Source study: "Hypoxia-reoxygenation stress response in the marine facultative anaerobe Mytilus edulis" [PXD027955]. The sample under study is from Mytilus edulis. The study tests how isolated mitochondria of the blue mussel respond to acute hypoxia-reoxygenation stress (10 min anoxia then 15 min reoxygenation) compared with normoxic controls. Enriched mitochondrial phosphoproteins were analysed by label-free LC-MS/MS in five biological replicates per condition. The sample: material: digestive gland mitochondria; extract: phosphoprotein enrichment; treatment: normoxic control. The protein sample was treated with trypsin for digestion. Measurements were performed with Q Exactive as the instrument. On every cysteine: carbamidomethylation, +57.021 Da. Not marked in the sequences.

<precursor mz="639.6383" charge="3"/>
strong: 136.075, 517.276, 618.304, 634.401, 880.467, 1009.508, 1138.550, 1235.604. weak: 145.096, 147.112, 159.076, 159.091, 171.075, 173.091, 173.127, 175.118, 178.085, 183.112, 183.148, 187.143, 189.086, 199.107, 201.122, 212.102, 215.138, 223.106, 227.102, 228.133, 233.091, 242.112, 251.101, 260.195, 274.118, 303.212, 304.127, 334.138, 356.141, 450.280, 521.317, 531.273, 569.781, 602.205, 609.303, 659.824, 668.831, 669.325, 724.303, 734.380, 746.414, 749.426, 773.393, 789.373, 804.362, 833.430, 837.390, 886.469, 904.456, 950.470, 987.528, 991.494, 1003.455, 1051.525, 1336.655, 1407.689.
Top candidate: ASYSTATPEEMDLAFKR, probability 99%
Molecular formula: C83H129N21O29S; Mass error: -2.9 ppm; Matched intensity: 71%; Backbone bonds with an ion: 13 of 16; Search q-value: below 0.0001; Measured neutral mass: 1915.893 Da
Labelled peaks:
- 136.075: immonium Y
- 145.096: internal-TA-28
- 159.076: b2
- 171.075: internal-ST-18
- 173.091: internal-TA
- 175.118: y1
- 189.086: internal-ST
- 199.107: internal-TP
- 223.106: internal-SY-28
- 227.102: internal-PE
- 233.091: internal-SY-18
- 251.101: internal-SY
- 303.212: y2
- 304.127: b3-18
- 356.141: internal-PEE
- 450.280: y3
- 521.317: y4
- 569.781: y9^2
- 602.205: internal-PEEMD
- 609.303: y10-18^2
- 618.304: y10^2
- 634.401: y5
- 659.824: y11-18^2
- 668.831: y11^2
- 749.426: y6
- 880.467: y7
- 991.494: y8-18
- 1009.508: y8
- 1138.550: y9
- 1235.604: y10
- 1336.655: y11
- 1407.689: y12